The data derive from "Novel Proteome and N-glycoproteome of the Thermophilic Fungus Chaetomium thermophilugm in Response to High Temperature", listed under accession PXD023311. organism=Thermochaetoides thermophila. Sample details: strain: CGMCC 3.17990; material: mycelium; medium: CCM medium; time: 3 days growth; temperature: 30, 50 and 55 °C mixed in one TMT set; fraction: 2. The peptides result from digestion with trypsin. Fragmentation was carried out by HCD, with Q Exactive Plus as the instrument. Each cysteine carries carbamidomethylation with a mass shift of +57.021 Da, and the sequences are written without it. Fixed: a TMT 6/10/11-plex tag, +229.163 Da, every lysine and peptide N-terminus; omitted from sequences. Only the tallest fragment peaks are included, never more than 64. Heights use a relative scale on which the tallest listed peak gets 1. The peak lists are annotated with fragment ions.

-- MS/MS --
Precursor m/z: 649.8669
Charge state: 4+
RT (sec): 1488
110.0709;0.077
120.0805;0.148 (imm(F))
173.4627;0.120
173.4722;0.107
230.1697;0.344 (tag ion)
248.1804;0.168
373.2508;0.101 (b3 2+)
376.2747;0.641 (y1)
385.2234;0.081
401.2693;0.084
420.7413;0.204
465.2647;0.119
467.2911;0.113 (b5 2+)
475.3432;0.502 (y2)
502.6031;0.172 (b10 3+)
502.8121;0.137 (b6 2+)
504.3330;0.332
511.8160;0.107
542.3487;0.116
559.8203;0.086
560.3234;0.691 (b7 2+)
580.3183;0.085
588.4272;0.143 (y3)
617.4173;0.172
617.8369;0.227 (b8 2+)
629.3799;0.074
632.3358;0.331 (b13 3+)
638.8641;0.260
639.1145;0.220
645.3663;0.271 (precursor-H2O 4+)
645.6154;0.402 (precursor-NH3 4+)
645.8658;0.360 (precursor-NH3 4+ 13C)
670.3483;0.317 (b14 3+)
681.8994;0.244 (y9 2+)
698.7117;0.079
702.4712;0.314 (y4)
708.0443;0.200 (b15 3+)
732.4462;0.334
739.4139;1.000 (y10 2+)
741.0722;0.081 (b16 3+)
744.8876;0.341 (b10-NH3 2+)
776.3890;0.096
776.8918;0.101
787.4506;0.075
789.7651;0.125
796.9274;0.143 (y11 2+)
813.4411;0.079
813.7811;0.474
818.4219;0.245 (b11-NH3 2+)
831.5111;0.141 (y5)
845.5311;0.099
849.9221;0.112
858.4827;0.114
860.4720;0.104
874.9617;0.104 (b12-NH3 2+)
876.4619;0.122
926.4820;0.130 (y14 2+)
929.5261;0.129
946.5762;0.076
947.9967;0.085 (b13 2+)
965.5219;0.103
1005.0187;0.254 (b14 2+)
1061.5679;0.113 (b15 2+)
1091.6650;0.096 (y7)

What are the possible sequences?
KGTTSAN(+0.98)DRDFLENIVK
Confidence in the match: 0.99
Could also be: none

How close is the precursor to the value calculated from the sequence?
theoretical_mz=649.8692; error=-3.5 ppm.